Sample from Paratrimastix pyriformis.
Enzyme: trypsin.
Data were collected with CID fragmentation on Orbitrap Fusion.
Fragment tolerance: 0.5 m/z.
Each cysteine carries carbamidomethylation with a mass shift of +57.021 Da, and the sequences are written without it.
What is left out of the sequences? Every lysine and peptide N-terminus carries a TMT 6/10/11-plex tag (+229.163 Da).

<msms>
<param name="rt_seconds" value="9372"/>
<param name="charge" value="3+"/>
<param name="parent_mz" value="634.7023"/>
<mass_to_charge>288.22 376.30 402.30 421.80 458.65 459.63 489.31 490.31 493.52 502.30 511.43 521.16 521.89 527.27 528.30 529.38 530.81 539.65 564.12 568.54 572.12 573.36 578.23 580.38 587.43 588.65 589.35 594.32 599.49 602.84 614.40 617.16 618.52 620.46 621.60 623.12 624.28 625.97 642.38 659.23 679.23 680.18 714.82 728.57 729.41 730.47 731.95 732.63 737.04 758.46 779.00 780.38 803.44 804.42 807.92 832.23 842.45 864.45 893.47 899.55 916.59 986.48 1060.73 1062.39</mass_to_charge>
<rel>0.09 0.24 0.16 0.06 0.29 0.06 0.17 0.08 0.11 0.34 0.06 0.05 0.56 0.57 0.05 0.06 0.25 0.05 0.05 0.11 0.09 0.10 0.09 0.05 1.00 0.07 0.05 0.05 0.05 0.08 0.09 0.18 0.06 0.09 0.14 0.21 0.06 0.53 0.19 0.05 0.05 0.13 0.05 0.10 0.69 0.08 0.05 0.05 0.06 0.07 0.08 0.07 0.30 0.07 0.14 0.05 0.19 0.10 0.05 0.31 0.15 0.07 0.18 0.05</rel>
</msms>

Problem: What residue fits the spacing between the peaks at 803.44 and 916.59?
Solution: gap=113.15; residue=leucine or isoleucine (L/I); residue mass=113.08

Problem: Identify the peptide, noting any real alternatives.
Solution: LEFLALSGISDPAALR
Confidence: near certain

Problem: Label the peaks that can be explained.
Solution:
* 288.22 = y(2)
* 527.27 = y(5)
* 642.38 = y(6)
* 729.41 = y(7)
* 842.45 = y(8)
* 421.80 = y(8)^2
* 899.55 = y(9)
* 986.48 = y(10)
* 780.38 = y(15)^2
* 803.44 = b(5)
* 402.30 = b(5)^2
* 916.59 = b(6)
* 502.30 = b(7)^2
* 1060.73 = b(8)
* 530.81 = b(8)^2
* 587.43 = b(9)^2
* 737.04 = b(12)^2
* 807.92 = b(14)^2
* 864.45 = b(15)^2
* 521.89 = b(8)-H2O^2
* 528.30 = y(5) isotope
* 730.47 = y(7) isotope
* 804.42 = b(5) isotope

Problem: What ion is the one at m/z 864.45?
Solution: The ion observed at m/z 864.45 is b(15)^2. It represents the first 15 residues (LEFLALSGISDPAAL), charge 2+.

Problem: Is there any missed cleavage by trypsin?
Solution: None were missed.